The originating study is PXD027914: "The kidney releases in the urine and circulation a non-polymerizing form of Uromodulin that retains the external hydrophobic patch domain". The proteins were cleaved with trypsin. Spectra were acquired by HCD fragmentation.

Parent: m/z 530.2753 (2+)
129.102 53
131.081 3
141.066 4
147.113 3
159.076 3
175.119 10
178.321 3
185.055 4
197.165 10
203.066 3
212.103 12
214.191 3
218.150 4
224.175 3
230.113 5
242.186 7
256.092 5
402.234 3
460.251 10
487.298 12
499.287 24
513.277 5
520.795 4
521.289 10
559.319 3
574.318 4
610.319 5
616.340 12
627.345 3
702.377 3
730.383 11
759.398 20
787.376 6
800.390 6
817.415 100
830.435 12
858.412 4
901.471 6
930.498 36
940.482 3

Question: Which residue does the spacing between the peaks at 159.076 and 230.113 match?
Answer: Here the gap is 71.037, a match for alanine (A) with its residue mass of 71.037.

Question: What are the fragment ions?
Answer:
ion	m/z
y1-H2O+	129.102
a2+	131.081
b2-H2O+	141.066
y1+	147.113
b2+	159.076
b3-H2O+	212.103
y2+	218.150
b3+	230.113
y5+	574.318
y6+	702.377
y7+	759.398
y8+	830.435
y9+	901.471

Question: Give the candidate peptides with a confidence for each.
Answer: GTAAGQQDIAK
Match probability: 99%

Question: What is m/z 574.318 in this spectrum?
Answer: m/z 574.318, ion y5+, the last 5 residues (QDIAK), charge 1+.

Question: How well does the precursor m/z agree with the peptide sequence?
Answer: Calculation gives m/z 530.2751, hence an error of +0.4 ppm.

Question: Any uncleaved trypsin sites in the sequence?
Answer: None.